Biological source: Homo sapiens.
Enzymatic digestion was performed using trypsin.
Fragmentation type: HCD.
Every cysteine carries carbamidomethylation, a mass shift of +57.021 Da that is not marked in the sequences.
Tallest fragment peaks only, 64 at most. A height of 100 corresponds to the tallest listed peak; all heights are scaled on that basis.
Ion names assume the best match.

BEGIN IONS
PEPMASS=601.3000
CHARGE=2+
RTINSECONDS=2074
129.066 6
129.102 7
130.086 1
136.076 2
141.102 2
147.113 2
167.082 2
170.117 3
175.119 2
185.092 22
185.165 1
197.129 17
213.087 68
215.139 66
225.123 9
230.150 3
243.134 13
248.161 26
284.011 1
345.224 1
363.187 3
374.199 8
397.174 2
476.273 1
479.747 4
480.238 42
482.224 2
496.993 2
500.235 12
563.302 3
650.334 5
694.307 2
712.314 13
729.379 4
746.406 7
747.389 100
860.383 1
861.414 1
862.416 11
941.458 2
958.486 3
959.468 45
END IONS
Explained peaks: 129.102 [y(1)-H2O]; 130.086 [y(1)-NH3]; 147.113 [y(1)]; 167.082 [int. PS-H2O]; 185.092 [int. PS]; 213.087 [int. PD]; 215.139 [a(2)]; 225.123 [b(2)-H2O]; 230.150 [y(2)-H2O]; 243.134 [b(2)]; 248.161 [y(2)]; 363.187 [y(3)]; 374.199 [y(7)++]; 397.174 [int. PDPS]; 476.273 [y(4)]; 480.238 [y(9)++]; 500.235 [int. PSSIN(+0.98)]; 563.302 [y(5)]; 650.334 [y(6)]; 729.379 [y(7)-H2O]; 747.389 [y(7)]; 862.416 [y(8)]; 941.458 [y(9)-H2O]; 959.468 [y(9)]
Sequences that fit:
1. EIPDPSSIN(+0.98)TK - 99%
Precursor mass error: -1.6 ppm
Matched intensity: 87%
Backbone bonds with an ion: 9 of 10
From protein: Plasma membrane calcium-transporting ATPase 2 (ATP2B2, Q01814)
Position in protein: 523-533